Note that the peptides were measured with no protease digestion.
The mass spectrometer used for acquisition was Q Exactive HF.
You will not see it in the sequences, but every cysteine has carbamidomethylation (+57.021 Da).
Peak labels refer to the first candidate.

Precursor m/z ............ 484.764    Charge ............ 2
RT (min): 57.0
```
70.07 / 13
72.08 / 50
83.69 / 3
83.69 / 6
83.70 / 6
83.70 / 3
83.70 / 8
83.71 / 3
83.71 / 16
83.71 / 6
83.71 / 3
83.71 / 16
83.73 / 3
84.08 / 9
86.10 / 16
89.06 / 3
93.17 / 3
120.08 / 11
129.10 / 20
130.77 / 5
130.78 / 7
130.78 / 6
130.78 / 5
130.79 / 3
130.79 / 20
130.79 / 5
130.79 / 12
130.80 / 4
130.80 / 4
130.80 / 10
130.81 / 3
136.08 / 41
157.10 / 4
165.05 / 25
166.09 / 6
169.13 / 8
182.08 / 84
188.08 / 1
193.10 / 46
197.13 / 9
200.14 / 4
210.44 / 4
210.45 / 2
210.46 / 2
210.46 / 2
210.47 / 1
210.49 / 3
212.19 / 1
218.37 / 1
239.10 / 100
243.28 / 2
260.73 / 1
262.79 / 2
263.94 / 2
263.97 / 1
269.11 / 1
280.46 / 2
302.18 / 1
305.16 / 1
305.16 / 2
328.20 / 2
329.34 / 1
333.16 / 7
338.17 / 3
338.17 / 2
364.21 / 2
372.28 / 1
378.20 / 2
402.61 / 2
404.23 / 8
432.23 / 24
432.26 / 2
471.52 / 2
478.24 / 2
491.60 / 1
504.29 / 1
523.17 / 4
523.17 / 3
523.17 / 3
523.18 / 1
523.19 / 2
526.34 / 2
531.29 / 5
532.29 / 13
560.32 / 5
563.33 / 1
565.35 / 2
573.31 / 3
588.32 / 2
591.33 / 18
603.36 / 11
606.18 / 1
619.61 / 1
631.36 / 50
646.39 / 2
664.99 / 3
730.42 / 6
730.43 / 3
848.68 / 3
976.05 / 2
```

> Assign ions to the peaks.
y1 182.08 | y2 239.10 | y3 338.17 | b2 200.14 | b4 328.20 | b6 532.29 | b7 631.36 | b8 730.42 | a6 504.29 | a7 603.36 | internal VG-28 129.10 | internal VG 157.10 | internal AGGF 333.16 | V immonium 72.08 | K-17 immonium 84.08 | F immonium 120.08 | Y immonium 136.08

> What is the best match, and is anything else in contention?
AKAGGFVVGY (0.99)

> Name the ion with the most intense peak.
m/z 239.10 is labelled y2, which refers to the last 2 residues (GY), charge 1+.

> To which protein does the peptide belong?
Exportin-5 (XPO5, Q9HAV4), residues 744 to 753.